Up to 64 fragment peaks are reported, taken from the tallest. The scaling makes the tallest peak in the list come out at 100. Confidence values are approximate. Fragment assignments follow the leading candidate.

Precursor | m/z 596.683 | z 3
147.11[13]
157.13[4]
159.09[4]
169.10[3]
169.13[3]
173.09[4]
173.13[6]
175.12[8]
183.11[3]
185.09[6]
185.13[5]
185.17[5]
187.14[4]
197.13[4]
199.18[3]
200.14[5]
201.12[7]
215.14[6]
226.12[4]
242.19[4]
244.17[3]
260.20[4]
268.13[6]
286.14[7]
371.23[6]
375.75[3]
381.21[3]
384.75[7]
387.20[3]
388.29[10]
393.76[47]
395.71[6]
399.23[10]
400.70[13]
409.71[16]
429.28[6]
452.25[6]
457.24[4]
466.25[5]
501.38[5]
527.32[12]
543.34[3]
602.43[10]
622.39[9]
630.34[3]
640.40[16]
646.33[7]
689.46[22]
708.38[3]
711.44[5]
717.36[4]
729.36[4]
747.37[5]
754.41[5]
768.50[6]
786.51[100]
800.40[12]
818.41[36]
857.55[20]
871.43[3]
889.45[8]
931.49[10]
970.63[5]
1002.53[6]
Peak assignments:
147.11,y1
157.13,int. AL-28
169.10,int. AP
173.09,int. TA
185.09,int. PS
185.13,int. AL
187.14,int. IT-28
197.13,int. IT-18
215.14,int. IT
242.19,y2-18
260.20,y2
268.13,int. PST-18
286.14,int. PST
371.23,int. KEI
384.75,y7-18^2+
388.29,y3
393.76,y7^2+
399.23,int. PSTI
400.70,b7-18^2+
409.71,b7^2+
429.28,y8^2+
457.24,b8-18^2+
466.25,b8^2+
501.38,y4
527.32,int. PSTIK
602.43,y5
640.40,int. PSTIKI
646.33,b5
689.46,y6
729.36,b6-18
747.37,b6
754.41,b7-64
768.50,y7-18
786.51,y7
800.40,b7-18
818.41,b7
857.55,y8
931.49,b8
970.63,y9
1002.53,b9
First choice: M[Oxidation]QKEITALAPSTIKIK
Confidence: tentative, 50%
Next best: M[Oxidation]QKEITALAPSTLKIK, tentative, 50%
The I/L forms fit the peaks equally well.
Measured neutral mass: 1787.027 Da

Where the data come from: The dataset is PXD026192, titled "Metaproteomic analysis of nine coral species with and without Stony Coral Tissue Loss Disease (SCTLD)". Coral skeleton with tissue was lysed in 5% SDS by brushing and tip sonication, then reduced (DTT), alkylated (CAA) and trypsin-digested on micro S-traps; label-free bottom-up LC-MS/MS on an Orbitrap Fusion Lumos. Experimental condition: organism: Pseudodiploria strigosa; material: coral nubbin (tissue with skeleton). The digest was prepared with trypsin. Source instrument: Orbitrap Fusion Lumos.